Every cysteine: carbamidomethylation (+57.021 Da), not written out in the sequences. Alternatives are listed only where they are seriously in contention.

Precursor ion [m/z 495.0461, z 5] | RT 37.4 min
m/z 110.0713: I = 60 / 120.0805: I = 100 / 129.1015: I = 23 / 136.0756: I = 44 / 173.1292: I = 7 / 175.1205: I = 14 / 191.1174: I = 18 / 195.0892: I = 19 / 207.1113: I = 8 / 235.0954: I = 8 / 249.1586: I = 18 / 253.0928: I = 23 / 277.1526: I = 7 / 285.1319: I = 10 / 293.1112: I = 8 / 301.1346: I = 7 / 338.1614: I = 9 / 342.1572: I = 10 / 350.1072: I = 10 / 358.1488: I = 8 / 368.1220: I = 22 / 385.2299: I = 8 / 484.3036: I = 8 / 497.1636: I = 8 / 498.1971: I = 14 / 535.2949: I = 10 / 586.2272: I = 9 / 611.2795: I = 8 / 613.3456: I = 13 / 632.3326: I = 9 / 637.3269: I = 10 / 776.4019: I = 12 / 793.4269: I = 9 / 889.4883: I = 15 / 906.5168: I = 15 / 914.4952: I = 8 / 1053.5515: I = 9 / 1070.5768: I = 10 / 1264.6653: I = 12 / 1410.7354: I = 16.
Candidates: {"AFHDDEKAFFGHYLYEVARR": "probable, 90%"}
Modifications: none
Molecular formula: C115H159N31O31
Mass error: +5.0 ppm
Explained intensity: 72%
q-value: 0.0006
Organism: Oryctolagus cuniculus
Neutral mass: 2470.194 Da
Identified fragments: 110.0713 (Imm-H) | 120.0805 (Imm-F) | 136.0756 (Imm-Y) | 175.1205 (y1) | 191.1174 (a2) | 195.0892 (int(GH)) | 253.0928 (int(HD)) | 338.1614 (b3-H2O) | 342.1572 (int(FGH)) | 358.1488 (int(GHY)) | 368.1220 (int(HDD)) | 385.2299 (y3-NH3) | 484.3036 (y4-NH3) | 497.1636 (int(HDDE)) | 535.2949 (y8^2+) | 586.2272 (b5) | 613.3456 (y5-NH3) | 632.3326 (y10^2+) | 776.4019 (y6-NH3) | 793.4269 (y6) | 889.4883 (y7-NH3) | 906.5168 (y7) | 1410.7354 (y11)

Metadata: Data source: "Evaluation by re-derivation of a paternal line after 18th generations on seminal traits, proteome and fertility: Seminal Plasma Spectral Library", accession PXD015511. The sample comes from Oryctolagus cuniculus. The sample: strain: paternal line R; material: seminal plasma; extract: 1D SDS-PAGE gel slices, in-gel trypsin digest. Enzyme used for proteolysis: trypsin. Analysis was carried out on TripleTOF 5600.